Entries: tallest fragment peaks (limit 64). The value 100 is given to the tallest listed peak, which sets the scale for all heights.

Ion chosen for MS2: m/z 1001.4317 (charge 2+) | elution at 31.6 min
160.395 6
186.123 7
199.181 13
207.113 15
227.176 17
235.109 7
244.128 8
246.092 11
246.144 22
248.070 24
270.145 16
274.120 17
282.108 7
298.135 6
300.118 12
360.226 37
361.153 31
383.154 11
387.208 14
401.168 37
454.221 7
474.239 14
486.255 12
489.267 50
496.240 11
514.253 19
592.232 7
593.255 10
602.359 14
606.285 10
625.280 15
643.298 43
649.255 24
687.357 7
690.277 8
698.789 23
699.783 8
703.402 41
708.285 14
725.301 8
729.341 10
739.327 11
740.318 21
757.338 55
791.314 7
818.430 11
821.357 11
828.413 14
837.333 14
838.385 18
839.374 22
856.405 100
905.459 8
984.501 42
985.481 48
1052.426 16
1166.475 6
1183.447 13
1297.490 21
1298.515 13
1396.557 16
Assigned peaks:
246.14: y2 +LN
606.29: y5 +SC(cam)L
235.11: b2 +SF
593.26: b5 +DKD
708.29: b6 +D
837.33: b7 +E
1052.43: b9 +SQ
1183.45: b10 +M
592.23: b10 2+
1297.49: b11 +N
649.26: b11 2+
1396.56: b12 +V
698.79: b12 2+
687.36: y6-H2O
690.28: b6-H2O
207.11: a2
First choice: SFDKDDESQMNVSC(cam)LLN
Reliability: 0.99
Modifications: carbamidomethylation on C14; Chemical formula: C81H128N22O33S2; Precursor mass error: +1.6 ppm; Measured neutral mass: 2000.849 Da; Termini: one end was not made by the enzyme; Order not shown by the fragments: S1-F2, D3-D5, S8-Q9, S13-L15, L16-N17

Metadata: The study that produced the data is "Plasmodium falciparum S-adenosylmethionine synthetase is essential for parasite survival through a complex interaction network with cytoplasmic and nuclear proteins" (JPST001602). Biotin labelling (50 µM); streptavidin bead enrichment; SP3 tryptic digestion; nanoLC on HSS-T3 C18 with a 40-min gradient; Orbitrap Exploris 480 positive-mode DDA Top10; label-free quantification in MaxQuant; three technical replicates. Sample conditions: organism: Plasmodium falciparum; strain: NF54; extract: streptavidin pull-down of biotinylated proteins; method: nanoLC-MS/MS Orbitrap Exploris 480 DDA positive mode. Proteins were cut into peptides with trypsin. Note that fragmentation was by HCD.